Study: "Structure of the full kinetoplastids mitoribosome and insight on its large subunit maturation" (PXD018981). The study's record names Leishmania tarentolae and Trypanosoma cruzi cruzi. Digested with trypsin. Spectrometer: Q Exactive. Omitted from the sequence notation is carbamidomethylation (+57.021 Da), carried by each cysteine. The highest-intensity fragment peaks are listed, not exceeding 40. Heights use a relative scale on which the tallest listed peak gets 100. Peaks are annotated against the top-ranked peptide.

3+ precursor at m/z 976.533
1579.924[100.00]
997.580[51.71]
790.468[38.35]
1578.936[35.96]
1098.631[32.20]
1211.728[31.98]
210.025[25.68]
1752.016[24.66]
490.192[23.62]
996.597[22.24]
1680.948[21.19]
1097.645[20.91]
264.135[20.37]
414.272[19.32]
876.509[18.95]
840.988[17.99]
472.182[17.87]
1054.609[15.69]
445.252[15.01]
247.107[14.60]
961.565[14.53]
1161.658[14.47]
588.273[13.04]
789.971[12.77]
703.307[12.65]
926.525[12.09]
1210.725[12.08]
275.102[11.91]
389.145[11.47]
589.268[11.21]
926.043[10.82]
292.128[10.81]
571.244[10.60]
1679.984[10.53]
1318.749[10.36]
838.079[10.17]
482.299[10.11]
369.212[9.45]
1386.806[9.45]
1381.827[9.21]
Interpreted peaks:
y4	445.252
y9	997.580
y10	1098.631
y11	1211.728
y13	1381.827
y15	1579.924
y15²⁺	790.468
y16	1680.948
y16²⁺	840.988
y17	1752.016
y17²⁺	876.509
y18²⁺	926.043
y19²⁺	961.565
y21²⁺	1054.609
y23²⁺	1161.658
y26²⁺	1318.749
b2	292.128
b2-NH3	275.102
b3-NH3	389.145
b4-NH3	490.192
b5-H2O	588.273
b5-NH3	589.268
b6-H2O	703.307
a2	264.135
internal VATP	369.212
internal PTGLI	482.299
Candidates:
- QYNTVDVSVAVATPTGLITPIVKN(+0.98)AQAR (85%)
- another sequence or form (15%)
Matched intensity: 71%
Backbone bonds with an ion: 13 of 27
Observed mass: 2926.577 Da
Residues the ladder does not order: Q1-Y2, N3-V5, D6-V7, S8-V9, P14-T15, G16-L17, P20-N24, A25-R28